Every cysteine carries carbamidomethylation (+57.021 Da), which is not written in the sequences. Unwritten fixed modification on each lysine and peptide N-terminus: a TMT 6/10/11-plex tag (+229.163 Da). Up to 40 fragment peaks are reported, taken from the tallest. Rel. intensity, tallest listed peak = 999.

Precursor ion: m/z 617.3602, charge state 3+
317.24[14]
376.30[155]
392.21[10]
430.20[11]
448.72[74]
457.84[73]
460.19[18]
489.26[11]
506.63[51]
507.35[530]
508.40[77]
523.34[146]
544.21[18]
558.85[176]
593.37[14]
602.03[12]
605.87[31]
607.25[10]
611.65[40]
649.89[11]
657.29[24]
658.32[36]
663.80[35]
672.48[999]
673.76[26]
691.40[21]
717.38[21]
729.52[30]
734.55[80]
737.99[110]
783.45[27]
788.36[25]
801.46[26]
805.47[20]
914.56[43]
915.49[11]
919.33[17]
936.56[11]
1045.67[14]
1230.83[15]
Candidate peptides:
#1 NSILGSIMANIMK (prob. 99%)
Modified residues: only the fixed ones | Chemical formula: C75[13C]8H146N18[15N]2O22S2 | Theoretical neutral mass: 1849.0571 Da | Error: +0.9 ppm | Bonds covered: 7 of 12 | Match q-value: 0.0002 | Protein match: arginine--tRNA ligase (PAPYR_3916, A0ABQ8UKX4) | Location: 146-158
Fragment annotation:
y1	376.30
y2	507.35
y4	734.55
y5	805.47
y6	936.56
b4	657.29
b6	801.46
b7	914.56
b7++	457.84
b8	1045.67
b8++	523.34
b9++	558.85
b11++	672.48
b12++	737.99
y4-NH3	717.38
y5-NH3	788.36
b6-H2O	783.45
b7-H2O++	448.72
precursor-H2O+++	611.65
y2 13C	508.40
b7 13C	915.49

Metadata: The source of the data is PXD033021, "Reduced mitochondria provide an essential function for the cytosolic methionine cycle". Organism of origin: Paratrimastix pyriformis. Protease: trypsin. Tandem mass spectra were obtained on Orbitrap Fusion by means of CID fragmentation. Fragment m/z values are accurate only to about 0.5.